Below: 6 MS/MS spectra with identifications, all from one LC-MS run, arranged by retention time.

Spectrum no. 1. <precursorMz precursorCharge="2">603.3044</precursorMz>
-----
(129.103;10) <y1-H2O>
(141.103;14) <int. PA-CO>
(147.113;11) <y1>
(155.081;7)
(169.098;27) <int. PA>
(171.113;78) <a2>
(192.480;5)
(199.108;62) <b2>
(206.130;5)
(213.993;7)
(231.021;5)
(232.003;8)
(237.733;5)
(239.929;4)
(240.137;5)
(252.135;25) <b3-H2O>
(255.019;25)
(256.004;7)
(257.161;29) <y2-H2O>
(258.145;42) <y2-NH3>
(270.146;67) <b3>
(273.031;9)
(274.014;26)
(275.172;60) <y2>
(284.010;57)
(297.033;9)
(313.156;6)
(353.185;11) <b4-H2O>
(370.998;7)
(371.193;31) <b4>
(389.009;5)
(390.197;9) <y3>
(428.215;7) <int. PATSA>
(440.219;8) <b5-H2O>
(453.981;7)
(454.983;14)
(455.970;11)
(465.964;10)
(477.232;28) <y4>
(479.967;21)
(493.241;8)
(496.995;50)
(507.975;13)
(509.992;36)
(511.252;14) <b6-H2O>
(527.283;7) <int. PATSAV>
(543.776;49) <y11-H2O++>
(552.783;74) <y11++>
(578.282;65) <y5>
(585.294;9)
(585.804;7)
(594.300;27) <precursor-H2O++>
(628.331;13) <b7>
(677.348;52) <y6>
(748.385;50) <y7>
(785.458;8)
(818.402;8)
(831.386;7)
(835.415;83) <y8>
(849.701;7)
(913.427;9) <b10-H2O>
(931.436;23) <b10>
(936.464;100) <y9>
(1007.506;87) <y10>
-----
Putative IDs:
1) TPATSAVTSDQK, 0.99

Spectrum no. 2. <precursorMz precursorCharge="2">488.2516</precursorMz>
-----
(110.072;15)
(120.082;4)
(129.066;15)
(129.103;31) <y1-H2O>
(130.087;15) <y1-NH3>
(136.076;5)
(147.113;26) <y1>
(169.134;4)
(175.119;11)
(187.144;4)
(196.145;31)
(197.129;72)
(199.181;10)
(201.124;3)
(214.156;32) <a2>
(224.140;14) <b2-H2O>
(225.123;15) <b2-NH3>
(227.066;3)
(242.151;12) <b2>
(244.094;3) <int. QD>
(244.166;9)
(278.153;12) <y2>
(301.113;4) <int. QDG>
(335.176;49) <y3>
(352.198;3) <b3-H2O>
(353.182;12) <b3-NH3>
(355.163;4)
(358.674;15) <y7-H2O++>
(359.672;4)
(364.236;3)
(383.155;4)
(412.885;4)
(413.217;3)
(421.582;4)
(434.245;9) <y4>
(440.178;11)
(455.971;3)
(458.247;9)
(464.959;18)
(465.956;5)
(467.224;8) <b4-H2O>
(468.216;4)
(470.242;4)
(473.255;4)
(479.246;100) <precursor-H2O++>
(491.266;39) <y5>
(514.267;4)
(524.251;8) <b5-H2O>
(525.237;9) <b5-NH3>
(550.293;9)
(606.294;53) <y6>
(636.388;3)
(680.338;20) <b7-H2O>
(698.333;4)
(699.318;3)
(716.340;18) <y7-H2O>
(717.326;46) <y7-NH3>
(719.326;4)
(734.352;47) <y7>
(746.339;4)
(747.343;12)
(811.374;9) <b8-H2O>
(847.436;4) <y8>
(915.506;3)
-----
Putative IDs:
1) QIQDGVGMK, 0.99

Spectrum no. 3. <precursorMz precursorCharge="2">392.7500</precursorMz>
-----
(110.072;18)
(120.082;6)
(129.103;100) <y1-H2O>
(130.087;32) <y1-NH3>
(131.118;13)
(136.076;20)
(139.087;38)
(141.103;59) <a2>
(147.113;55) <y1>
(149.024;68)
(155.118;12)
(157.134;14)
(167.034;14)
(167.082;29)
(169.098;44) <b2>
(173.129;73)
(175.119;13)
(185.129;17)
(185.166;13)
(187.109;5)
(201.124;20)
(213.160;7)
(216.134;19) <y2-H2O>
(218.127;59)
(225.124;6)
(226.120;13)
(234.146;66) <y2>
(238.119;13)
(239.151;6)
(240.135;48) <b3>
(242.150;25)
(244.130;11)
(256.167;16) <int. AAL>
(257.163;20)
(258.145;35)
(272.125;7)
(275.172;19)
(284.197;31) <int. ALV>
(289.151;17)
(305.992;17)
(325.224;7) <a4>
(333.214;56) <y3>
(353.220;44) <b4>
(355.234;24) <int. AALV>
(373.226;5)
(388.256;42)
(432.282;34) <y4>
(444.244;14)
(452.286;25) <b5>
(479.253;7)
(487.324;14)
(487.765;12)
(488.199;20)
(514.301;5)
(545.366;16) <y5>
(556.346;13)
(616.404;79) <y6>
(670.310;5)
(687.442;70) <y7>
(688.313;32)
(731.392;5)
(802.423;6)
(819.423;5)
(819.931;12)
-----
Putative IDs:
1) PAALVVSK, 0.99

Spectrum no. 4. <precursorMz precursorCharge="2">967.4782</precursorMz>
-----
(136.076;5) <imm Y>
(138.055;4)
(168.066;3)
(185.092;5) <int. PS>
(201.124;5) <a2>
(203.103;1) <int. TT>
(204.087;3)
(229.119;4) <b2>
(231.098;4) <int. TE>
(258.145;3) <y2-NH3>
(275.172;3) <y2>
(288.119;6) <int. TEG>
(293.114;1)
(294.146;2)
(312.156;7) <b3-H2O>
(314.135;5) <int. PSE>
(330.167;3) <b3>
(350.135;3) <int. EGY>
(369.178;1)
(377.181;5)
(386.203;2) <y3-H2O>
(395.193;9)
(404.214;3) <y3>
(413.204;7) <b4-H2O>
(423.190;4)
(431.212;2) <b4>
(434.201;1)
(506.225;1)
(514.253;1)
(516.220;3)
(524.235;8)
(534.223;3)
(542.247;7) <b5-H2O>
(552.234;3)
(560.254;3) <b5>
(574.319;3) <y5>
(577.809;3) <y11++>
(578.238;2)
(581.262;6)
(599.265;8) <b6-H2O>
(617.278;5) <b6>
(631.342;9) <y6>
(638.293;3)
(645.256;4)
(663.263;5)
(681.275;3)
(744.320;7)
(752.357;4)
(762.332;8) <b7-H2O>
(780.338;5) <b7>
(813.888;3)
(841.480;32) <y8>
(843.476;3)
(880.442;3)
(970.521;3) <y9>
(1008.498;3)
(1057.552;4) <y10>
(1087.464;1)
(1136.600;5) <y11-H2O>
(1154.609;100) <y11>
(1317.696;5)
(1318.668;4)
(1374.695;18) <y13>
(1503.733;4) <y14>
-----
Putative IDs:
1) EVTTEGYPSEPLGGLEQK, 0.99

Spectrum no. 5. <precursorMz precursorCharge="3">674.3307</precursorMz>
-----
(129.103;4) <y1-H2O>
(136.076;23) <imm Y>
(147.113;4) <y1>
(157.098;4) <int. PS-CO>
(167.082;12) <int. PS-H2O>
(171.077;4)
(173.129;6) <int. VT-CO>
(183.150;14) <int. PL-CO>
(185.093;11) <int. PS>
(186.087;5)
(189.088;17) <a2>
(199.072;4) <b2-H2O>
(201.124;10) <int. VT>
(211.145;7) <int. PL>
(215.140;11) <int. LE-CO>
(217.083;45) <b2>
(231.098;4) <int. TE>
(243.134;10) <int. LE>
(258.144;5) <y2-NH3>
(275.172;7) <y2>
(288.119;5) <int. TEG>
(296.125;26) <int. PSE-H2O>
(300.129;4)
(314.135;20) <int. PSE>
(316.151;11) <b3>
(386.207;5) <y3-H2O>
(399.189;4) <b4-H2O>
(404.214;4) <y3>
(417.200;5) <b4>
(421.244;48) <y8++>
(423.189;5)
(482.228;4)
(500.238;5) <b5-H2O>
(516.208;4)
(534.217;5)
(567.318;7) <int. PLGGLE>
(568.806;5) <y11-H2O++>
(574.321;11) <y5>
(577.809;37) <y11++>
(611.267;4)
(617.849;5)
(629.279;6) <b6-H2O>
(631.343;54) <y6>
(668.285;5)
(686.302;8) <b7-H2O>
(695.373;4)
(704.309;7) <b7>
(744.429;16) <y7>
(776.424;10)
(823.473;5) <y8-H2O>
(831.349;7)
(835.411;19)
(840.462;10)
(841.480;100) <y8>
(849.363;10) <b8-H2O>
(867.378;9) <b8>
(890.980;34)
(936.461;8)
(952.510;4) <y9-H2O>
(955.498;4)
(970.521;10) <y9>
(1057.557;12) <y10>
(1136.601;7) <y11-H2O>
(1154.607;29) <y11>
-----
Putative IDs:
1) SEVTTEGYPSEPLGGLEQK, 0.99

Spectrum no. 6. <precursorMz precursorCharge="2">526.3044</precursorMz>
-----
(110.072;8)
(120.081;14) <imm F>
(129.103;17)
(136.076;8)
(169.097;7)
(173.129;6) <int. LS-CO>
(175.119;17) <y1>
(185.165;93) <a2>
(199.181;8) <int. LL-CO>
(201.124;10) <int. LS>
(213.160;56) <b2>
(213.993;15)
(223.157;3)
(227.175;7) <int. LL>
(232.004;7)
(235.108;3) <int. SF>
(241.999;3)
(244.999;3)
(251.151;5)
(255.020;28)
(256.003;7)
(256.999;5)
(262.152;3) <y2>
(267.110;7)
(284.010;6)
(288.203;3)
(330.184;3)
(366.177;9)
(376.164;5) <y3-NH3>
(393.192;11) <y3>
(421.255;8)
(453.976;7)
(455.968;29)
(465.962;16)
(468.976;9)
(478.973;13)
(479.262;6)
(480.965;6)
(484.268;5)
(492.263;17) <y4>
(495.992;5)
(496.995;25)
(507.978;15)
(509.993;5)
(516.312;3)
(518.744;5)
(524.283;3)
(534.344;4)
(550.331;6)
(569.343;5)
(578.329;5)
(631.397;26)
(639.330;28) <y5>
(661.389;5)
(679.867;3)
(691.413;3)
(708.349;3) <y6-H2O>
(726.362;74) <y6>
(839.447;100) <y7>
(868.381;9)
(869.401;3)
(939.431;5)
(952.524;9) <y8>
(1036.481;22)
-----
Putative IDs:
1) VLLSFVMSR, 0.99

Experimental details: Origin (species): Homo sapiens. For these spectra the fragmentation method was HCD.